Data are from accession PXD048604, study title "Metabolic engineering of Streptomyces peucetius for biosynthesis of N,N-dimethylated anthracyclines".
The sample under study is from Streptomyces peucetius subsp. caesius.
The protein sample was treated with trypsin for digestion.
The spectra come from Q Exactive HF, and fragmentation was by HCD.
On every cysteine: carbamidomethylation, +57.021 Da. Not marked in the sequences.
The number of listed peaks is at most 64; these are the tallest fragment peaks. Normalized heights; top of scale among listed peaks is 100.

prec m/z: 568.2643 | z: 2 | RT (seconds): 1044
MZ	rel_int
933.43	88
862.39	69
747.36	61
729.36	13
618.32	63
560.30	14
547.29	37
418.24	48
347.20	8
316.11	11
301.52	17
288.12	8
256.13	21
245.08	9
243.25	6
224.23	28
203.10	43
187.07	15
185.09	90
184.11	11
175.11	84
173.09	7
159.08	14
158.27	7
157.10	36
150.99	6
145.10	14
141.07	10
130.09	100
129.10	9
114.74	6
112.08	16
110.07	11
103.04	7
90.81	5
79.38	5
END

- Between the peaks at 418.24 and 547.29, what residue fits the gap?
  The step is 129.05; glutamate (E) has residue mass 129.04 and matches it.

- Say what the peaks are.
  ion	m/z
internal TA-CO	145.10
internal AD-CO	159.08
internal TA	173.09
a2	175.11
b2-H2O	185.09
internal AD	187.07
b2	203.10
internal DE	245.08
b3-H2O	256.13
internal TAD	288.12
internal ADE	316.11
y3	347.20
y4	418.24
y5	547.29
y6	618.32
y7-H2O	729.36
y7	747.36
y8	862.39
y9	933.43

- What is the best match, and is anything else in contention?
  1) TTADEAEATAR | almost certain

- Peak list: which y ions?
  y3, y4, y5, y6, y7, y8 and y9.

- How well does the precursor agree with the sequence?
  A theoretical m/z of 568.2649 puts the error at -1.1 ppm.